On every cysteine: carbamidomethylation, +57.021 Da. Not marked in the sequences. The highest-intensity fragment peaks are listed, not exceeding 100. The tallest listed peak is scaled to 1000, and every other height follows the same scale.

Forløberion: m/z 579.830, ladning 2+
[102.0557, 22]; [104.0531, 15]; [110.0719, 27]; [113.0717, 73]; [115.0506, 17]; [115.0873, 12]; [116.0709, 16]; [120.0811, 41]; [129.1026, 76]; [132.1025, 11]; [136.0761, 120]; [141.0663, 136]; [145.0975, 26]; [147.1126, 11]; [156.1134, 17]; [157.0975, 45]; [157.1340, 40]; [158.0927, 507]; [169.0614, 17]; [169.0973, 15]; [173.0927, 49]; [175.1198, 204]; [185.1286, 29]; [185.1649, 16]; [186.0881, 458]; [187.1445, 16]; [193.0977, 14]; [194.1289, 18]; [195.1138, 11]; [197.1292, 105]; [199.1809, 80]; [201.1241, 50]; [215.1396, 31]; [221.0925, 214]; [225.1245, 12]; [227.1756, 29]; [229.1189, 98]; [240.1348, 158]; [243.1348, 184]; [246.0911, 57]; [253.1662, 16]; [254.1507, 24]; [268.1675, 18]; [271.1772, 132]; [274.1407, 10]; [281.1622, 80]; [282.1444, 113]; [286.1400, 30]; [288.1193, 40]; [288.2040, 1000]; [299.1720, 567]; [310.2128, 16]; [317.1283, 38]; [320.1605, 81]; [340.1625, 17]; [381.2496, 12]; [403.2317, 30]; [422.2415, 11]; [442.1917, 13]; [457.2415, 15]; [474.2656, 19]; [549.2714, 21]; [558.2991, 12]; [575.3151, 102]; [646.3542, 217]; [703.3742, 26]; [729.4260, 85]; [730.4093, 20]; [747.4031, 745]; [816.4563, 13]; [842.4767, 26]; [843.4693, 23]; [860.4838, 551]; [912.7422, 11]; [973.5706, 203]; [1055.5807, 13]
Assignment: NALLTATADLR - secure, 99%
Molecular formula: C49H87N15O17
Matched intensity: 75%
Source protein: Uncharacterized protein (HMPREF9195_01223, A0AA87NUK7)
Protein positions: 441-451
Measured neutral mass: 1157.645 Da
Residues whose order the peaks leave open: N1-A2
Fragment annotation: [(288.20, "y2+"), (747.40, "y7+"), (299.17, "b3+"), (860.48, "y8+"), (158.09, "a2+"), (186.09, "b2+"), (646.35, "y6+"), (175.12, "y1+"), (973.57, "y9+"), (271.18, "a3+"), (282.14, "b3-NH3+"), (197.13, "int. LT-H2O"), (575.32, "y5+"), (229.12, "int. DL"), (281.16, "b3-H2O+"), (199.18, "int. LL-CO"), (201.12, "int. DL-CO"), (173.09, "int. TA"), (157.13, "int. AL-CO"), (288.12, "int. TAD"), (215.14, "int. LT"), (403.23, "y3+"), (227.18, "int. LL"), (185.13, "int. AL"), (842.48, "y8-H2O+"), (145.10, "int. TA-CO"), (474.27, "y4+"), (169.06, "b2-NH3+"), (187.14, "int. LT-CO"), (457.24, "y4-NH3+"), (274.14, "int. TAT")]

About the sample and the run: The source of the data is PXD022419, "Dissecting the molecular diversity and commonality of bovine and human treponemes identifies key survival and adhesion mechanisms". Conditions of this sample: material: cell pellet. Cleaved with trypsin. Measurements were performed with Q Exactive as the instrument.